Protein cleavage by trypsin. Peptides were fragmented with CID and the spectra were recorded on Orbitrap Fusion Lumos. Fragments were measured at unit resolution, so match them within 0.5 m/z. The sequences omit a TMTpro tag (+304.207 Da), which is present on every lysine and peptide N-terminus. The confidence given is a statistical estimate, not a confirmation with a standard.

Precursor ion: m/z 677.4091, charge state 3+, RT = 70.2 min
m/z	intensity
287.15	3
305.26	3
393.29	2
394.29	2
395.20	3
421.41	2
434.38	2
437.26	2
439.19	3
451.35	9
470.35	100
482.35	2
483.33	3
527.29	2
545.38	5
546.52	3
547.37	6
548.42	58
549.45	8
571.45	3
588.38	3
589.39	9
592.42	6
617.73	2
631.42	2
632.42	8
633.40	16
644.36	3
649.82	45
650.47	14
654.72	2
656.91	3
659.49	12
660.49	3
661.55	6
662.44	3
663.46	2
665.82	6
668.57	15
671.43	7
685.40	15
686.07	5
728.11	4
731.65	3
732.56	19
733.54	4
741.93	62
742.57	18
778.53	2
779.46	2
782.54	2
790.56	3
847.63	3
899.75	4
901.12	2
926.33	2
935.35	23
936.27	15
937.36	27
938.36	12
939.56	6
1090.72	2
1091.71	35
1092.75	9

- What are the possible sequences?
    SKDPFDALPK (99%)

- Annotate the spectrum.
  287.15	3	?
305.26	3	?
393.29	2	?
394.29	2	?
395.20	3	?
421.41	2	?
434.38	2	?
437.26	2	?
439.19	3	?
451.35	9	y1
470.35	100	b3++
482.35	2	?
483.33	3	?
527.29	2	?
545.38	5	?
546.52	3	?
547.37	6	?
548.42	58	y2
549.45	8	y2 13C
571.45	3	?
588.38	3	?
589.39	9	?
592.42	6	b5++
617.73	2	?
631.42	2	?
632.42	8	?
633.40	16	?
644.36	3	?
649.82	45	b6++
650.47	14	?
654.72	2	?
656.91	3	?
659.49	12	?
660.49	3	?
661.55	6	y3
662.44	3	y3 13C
663.46	2	?
665.82	6	?
668.57	15	?
671.43	7	?
685.40	15	b7++
686.07	5	?
728.11	4	?
731.65	3	?
732.56	19	y4
733.54	4	y4 13C
741.93	62	b8++
742.57	18	?
778.53	2	?
779.46	2	?
782.54	2	?
790.56	3	b9++
847.63	3	y5
899.75	4	?
901.12	2	?
926.33	2	?
935.35	23	?
936.27	15	?
937.36	27	?
938.36	12	?
939.56	6	?
1090.72	2	?
1091.71	35	y7
1092.75	9	y7 13C

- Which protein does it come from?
  Elongation factor 1-gamma (eEF1gamma, Q9NJH0), residues 272 to 281.

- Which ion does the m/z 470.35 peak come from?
  The peak at m/z 470.35 comes from b3++, that is, the first 3 residues (SKD), charge 2+.